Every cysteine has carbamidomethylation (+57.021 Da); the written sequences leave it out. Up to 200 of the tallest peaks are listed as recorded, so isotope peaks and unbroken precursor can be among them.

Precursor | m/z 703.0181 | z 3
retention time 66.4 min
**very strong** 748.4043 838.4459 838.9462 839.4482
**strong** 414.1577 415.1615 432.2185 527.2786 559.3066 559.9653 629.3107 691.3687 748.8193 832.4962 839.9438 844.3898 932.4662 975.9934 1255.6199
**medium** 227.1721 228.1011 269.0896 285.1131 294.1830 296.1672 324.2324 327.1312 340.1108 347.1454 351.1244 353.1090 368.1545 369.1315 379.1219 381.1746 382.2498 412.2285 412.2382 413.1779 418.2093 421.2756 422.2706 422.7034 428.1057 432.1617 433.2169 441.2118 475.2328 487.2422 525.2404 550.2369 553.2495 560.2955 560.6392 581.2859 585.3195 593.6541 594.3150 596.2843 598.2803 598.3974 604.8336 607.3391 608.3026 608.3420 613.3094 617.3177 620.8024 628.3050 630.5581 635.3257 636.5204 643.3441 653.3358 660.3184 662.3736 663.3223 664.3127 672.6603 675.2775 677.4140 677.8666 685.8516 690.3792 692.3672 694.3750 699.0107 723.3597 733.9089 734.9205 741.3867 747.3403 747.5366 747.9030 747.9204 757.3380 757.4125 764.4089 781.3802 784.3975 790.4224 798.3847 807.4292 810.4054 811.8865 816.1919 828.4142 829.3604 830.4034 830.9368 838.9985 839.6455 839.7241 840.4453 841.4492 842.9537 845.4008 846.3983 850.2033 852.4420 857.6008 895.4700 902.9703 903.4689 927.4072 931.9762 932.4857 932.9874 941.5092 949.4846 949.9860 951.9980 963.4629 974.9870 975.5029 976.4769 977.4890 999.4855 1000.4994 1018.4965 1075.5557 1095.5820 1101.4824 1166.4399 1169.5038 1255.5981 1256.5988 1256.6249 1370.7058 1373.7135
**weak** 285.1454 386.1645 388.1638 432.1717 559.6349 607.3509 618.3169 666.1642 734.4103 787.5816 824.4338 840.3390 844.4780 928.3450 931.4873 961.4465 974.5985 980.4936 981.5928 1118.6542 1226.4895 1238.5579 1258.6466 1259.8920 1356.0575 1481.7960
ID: GTSGEPPLLPWKPWEHIY (highly likely)
Precursor error: -11.8 ppm
Share of listed intensity explained: 28%
Cleavages seen: 10 of 17
Measured neutral mass: 2106.032 Da
Peptide ends: one end was not made by the enzyme
Stretches of unproven order: G1-T2, W11-K12, W14-E15, H16-Y18
Peak identities:
y(3) 432.2185
y(5) 747.3403
y(6) 844.3898
y(6)++ 422.7034
y(9) 1255.6199
y(9)++ 628.3050
y(11) 1481.7960
y(11)++ 741.3867
y(13)++ 838.4459
y(14)++ 902.9703
y(15)++ 931.4873
y(16)++ 974.9870
b(5) 432.1717
b(9) 852.4420
b(10) 949.4846
b(4)-H2O 285.1131
b(5)-H2O 414.1577
y(13)++ M+1 838.9462
y(13)++ M+2 839.4482
y(13)++ M+3 839.9438
y(6) M+1 845.4008
y(6) M+2 846.3983
y(14)++ M+1 903.4689
y(9) M+1 1256.6249

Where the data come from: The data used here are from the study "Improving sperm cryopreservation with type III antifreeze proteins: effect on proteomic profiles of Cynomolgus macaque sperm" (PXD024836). Experimental condition: organism: Macaca fascicularis; material: sperm. The proteins were cleaved with trypsin. Measurements were performed with timsTOF Pro as the instrument.